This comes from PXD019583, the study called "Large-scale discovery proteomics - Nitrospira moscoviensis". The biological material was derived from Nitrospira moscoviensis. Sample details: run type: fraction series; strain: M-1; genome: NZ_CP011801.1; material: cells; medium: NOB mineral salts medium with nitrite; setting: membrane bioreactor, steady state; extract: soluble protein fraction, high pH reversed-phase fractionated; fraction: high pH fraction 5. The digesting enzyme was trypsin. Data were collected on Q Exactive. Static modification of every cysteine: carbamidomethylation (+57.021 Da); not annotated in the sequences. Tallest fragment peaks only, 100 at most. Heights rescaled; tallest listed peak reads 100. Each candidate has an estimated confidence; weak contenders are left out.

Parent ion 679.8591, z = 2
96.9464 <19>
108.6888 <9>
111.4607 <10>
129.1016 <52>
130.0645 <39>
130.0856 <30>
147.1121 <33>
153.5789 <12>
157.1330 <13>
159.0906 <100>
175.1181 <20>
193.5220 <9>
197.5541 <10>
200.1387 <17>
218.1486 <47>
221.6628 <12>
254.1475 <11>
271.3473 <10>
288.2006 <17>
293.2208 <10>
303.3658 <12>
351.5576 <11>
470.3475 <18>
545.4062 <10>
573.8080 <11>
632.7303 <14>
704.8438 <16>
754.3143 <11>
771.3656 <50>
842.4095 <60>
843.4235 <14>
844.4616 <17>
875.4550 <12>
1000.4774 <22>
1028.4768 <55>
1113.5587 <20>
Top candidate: RSGQNLDAWLAK
Confidence: strong
Mods: none
Monoisotopic mass: 1357.7102 Da
Share of listed intensity explained: 53%
Bonds covered: 5 of 11
From protein: BFN domain-containing protein (NITMOv2_1763, A0A0K2GB60)
Residues: 140-151
Fragment matches: 129.1016: y_1-H2O | 130.0856: y_1-NH3 | 147.1121: y_1 | 159.0906: W immonium | 200.1387: y_2-H2O | 218.1486: y_2 | 771.3656: b_7 | 842.4095: b_8 | 1028.4768: b_9